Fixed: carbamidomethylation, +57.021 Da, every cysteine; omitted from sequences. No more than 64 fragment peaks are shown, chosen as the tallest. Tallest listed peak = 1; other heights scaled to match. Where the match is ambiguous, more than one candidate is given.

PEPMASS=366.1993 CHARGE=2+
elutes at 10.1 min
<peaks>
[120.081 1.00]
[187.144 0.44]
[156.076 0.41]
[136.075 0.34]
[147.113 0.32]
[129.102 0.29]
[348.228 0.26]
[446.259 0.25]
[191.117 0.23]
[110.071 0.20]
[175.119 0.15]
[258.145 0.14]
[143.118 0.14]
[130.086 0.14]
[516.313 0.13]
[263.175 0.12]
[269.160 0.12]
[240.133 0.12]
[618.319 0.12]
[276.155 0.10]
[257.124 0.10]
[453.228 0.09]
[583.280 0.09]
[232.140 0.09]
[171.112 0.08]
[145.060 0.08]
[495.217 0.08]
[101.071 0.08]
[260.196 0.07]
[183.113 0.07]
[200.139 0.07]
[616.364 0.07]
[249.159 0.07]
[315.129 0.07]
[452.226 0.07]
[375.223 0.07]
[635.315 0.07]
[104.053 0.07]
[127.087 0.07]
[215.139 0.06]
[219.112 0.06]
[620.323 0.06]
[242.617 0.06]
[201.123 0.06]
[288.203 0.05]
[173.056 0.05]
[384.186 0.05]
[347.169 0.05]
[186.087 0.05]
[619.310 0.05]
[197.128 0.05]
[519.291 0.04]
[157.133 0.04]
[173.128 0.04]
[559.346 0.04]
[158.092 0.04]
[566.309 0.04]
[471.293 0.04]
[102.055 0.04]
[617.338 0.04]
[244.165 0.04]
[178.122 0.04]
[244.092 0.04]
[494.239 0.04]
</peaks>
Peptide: LGDADIK
Est. probability: 65%
Close rivals: LGDPTTK (confidence 25%); GDADLLK (confidence 5%)
The evidence is split between these peptides.
Assigned peaks, assuming the first:
147.11 → y1
129.10 → y1-18
446.26 → y4
258.15 → a3
143.12 → a2
130.09 → y1-17
171.11 → b2
260.20 → y2
375.22 → y3

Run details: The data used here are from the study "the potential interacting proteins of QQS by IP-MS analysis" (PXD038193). Taxon: Arabidopsis thaliana. Experimental condition: material: anthers; time: flower stage 12-15; genotype: QQS overexpression (35S:QQS-Flag); extract: anti-FLAG immunoprecipitation. For digestion, trypsin was used. Data were collected with HCD fragmentation on LTQ.